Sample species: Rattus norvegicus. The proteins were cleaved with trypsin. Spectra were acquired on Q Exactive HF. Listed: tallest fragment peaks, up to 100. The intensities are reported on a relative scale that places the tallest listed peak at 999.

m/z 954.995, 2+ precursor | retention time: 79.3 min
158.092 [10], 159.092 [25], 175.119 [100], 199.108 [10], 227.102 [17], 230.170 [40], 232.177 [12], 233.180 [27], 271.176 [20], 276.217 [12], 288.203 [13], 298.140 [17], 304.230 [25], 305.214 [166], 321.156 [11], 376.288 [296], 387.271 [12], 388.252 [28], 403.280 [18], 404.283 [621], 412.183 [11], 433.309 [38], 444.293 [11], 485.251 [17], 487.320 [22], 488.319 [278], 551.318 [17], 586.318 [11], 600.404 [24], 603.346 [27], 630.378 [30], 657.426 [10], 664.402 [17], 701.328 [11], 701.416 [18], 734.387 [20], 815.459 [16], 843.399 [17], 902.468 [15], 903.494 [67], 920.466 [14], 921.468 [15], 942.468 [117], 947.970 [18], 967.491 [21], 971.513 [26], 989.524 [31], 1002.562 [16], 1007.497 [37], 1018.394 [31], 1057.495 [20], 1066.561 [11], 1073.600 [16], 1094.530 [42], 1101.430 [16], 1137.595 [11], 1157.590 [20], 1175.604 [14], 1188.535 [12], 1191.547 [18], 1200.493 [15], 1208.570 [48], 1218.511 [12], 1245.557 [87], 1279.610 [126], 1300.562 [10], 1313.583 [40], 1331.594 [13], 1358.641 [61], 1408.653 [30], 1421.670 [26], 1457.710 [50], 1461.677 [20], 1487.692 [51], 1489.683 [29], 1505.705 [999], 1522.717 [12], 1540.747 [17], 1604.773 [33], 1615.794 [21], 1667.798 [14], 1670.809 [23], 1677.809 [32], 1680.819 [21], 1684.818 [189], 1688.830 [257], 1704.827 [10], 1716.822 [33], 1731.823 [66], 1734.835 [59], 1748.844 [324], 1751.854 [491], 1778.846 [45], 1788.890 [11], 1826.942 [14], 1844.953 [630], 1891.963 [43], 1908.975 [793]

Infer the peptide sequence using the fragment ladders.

Converting the precursor at m/z 954.995 (2+) to neutral mass gives 1907.975 Da.

y-ion ladder, read starting at the C-terminus, from H2O plus a proton (19.018):
y1 175.119: +156.101 = R
y2 288.203: +113.084 = L/I
y3 387.271: +99.068 = V
y4 488.319: +101.048 = T
y5 603.346: +115.027 = D
y6 734.387: +131.041 = M
y7 920.466: +186.079 = W
y8 1007.497: +87.031 = S
y9 1094.530: +87.033 = S
y10 1208.570: +114.040 = N
y11 1279.610: +71.040 = A
y12 1408.653: +129.043 = E
y13 1505.705: +97.052 = P
End of the y ladder to MH+: 403.28 = V with the terminal +304.21

We read the b series from the N-terminus, starting from a proton (1.007):
b1 404.283: +403.276 = V with the terminal +304.21
b3 630.378: +226.095 = a gap that may be E + P (this step gives no order)
b4 701.416: +71.038 = A
b5 815.459: +114.043 = N
b7 989.524: +174.065 = possibly S + S
b8 1175.604: +186.080 = W
b10 1421.670: +246.066 = a gap that may be D + M (this step gives no order)
b11 1522.717: +101.047 = T
Between the last b ion and the whole peptide (MH+ - H2O): 368.26 = an unread stretch

The peptide in the match is (+304.21)-VPEANSSWMDTVIR, at 1907.974 Da by calculation. These steps cannot tell L from I.

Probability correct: 0.99
Annotation:
1505.705  y13
1908.975  p
404.283  b1
376.288  a1
488.319  y4
305.214  intact tag
1279.610  y11
175.119  y1
1487.692  y13-H2O
1208.570  y10
1094.530  y9
1007.497  y8
989.524  b7
630.378  b3
1408.653  y12
603.346  y5
971.513  b7-H2O
1421.670  b10
159.092  imm. W
271.176  y2-NH3
734.387  y6
1157.590  b8-H2O
701.416  b4
1191.547  y10-NH3
227.102  int(PE)
298.140  int(PEA)
815.459  b5
921.468  y7 isotope
920.466  y7
1175.604  b8
288.203  y2
387.271  y3
1522.717  b11
412.183  int(PEAN)
586.318  y5-NH3
199.108  int(PE-CO)
158.092  y1-NH3